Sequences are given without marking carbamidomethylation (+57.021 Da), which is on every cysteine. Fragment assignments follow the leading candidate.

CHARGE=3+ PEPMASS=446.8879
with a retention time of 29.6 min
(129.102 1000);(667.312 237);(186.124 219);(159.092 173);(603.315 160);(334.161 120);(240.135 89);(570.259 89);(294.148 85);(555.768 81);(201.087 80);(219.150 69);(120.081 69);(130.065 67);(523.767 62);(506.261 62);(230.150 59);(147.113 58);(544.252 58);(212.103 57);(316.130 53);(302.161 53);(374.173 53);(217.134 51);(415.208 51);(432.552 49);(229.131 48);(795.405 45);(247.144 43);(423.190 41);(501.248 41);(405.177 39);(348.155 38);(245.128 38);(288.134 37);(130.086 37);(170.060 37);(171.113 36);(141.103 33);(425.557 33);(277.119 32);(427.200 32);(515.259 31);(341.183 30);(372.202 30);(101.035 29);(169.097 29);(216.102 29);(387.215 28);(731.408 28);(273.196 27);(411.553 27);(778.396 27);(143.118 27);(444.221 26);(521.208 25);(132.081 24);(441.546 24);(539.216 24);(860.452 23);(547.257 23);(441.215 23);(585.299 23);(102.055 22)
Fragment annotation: 147.113 y1 | 294.148 y2 | 423.190 y3 | 570.259 y4 | 667.312 y5 | 334.161 y5++ | 795.405 y6 | 555.768 y8++ | 101.035 b1 | 229.131 b2 | 415.208 b3 | 544.252 b4 | 129.102 y1-H2O | 130.086 y1-NH3 | 230.150 y2-CH4SO | 277.119 y2-NH3 | 405.177 y3-H2O | 506.261 y4-CH4SO | 603.315 y5-CH4SO | 302.161 y5-CH4SO++ | 731.408 y6-CH4SO | 860.452 y7-CH4SO | 523.767 y8-CH4SO++ | 547.257 y8-NH3++ | 387.215 a3 | 425.557 precursor-CH4SO+++ | 441.215 precursor-NH3+++ | 374.173 int. PFE | 444.221 int. KWE | 521.208 int. PFEM(ox) | 102.055 imm. E | 120.081 imm. F | 159.092 imm. W | 441.546 precursor-NH3+++ iso1
Possible sequences: {"(carb)-GKWEKPFEM(ox)K": "75%", "GK(carb)WEKPFEM(ox)K": "10%"}
The fragments leave the site open.

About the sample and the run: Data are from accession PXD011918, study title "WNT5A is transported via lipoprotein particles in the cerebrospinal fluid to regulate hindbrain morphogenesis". The sample under study is from Rattus norvegicus. Digestion was done with trypsin. The peptides were measured on LTQ Orbitrap Elite.